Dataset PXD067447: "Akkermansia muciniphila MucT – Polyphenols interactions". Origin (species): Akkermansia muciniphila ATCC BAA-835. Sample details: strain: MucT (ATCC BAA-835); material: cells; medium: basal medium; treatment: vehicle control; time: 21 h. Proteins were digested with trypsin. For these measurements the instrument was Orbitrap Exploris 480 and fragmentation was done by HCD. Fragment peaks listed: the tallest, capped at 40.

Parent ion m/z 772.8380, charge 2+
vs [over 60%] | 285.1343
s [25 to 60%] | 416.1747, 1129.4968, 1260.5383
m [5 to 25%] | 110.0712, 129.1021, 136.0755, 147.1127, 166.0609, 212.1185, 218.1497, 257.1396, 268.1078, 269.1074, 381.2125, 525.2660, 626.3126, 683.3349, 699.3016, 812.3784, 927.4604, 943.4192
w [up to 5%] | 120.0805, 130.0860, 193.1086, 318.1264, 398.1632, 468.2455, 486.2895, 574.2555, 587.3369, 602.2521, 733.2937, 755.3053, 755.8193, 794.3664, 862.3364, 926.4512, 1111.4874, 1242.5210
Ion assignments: 147.1127 -> y1 +K; 218.1497 -> y2 +A; 381.2125 -> y3 +Y; 468.2455 -> y4 +S; 525.2660 -> y5 +G; 626.3126 -> y6 +T; 683.3349 -> y7 +G; 812.3784 -> y8 +E; 943.4192 -> y9 +M; 1129.4968 -> y10 +W; 1260.5383 -> y11 +M; 699.3016 -> y12(2+) +H; 285.1343 -> b2 +FH; 416.1747 -> b3 +M; 602.2521 -> b4 +W; 733.2937 -> b5 +M; 862.3364 -> b6 +E; 129.1021 -> y1-18; 130.0860 -> y1-17; 794.3664 -> y8-18; 1111.4874 -> y10-18; 1242.5210 -> y11-18; 398.1632 -> b3-18; 257.1396 -> a2; 574.2555 -> a4; 269.1074 -> int. HM; 318.1264 -> int. MW; 110.0712 -> Imm-H; 120.0805 -> Imm-F; 136.0755 -> Imm-Y
Top candidate: FHMWMEGTGSYAK
Estimated confidence: 0.99
Not ruled out: none
Formula: C70H97N17O19S2
Precursor error: +1.7 ppm
Matched intensity: 86%
Bond coverage: 12 of 12
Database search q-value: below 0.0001
Order not shown by the fragments: none